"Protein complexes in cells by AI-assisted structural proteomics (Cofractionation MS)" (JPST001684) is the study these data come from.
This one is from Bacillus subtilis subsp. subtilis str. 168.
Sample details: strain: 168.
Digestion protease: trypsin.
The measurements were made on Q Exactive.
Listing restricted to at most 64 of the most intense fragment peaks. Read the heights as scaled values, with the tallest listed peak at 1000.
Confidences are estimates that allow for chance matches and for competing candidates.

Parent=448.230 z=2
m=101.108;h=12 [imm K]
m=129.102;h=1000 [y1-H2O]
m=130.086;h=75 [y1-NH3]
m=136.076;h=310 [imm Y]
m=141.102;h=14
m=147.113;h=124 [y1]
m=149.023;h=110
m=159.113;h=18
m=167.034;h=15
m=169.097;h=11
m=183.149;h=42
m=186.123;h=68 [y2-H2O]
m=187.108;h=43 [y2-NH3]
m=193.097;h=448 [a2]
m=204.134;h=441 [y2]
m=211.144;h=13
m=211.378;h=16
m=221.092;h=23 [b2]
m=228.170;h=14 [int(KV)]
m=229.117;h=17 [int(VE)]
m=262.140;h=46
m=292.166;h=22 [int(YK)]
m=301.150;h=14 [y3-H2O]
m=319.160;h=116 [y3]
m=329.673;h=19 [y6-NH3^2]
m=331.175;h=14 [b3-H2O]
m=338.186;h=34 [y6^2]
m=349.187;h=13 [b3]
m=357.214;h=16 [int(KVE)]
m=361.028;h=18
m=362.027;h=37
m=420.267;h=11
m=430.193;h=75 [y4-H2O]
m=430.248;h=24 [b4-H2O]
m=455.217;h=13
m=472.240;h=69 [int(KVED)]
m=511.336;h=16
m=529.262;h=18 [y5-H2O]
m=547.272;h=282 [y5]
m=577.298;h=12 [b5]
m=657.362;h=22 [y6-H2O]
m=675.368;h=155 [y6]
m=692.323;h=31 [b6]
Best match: GYKVEDGK
Estimated confidence: 0.99
Formula: C39H62N10O14 | Backbone bonds with an ion: 5 of 7 | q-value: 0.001 | Organism: Bacillus subtilis | Measured neutral mass: 894.445 Da | Cleavage: one end was not made by the enzyme | Stretches of unproven order: G1-Y2, V4-E5